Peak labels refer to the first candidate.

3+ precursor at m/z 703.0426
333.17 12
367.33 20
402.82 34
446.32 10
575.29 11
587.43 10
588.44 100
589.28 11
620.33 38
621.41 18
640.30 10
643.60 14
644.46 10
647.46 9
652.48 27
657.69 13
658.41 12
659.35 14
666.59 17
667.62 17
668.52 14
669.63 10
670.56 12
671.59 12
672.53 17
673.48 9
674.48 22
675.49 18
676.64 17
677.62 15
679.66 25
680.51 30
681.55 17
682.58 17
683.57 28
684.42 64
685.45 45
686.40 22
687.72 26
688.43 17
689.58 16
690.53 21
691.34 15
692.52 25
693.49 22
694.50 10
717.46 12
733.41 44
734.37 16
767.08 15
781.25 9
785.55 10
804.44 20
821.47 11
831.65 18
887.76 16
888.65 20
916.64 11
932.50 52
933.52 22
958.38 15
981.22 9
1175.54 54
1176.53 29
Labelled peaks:
333.17 y3
446.32 y4
575.29 y5
674.48 y6
821.47 y7
1175.54 y10
588.44 y10^2
652.48 y11^2
620.33 b6
733.41 b7
367.33 b7^2
804.44 b8
402.82 b8^2
932.50 b9
717.46 b13^2
767.08 b14^2
831.65 b15^2
916.64 b17^2
981.22 b18^2
621.41 b6 isotope
734.37 b7 isotope
933.52 b9 isotope
1176.53 y10 isotope
Hits:
1) HALLNAIAQPEQFVEIGEK, high, 99%
Modified residues: none | Elemental formula: C95H151N25O29 | Mass error: -2.4 ppm | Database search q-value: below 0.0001 | Observed mass: 2106.106 Da

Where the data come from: Digestion enzyme: trypsin. MS/MS acquired on LTQ Orbitrap Velos. Low-resolution MS/MS; allow 0.5 m/z on fragment masses.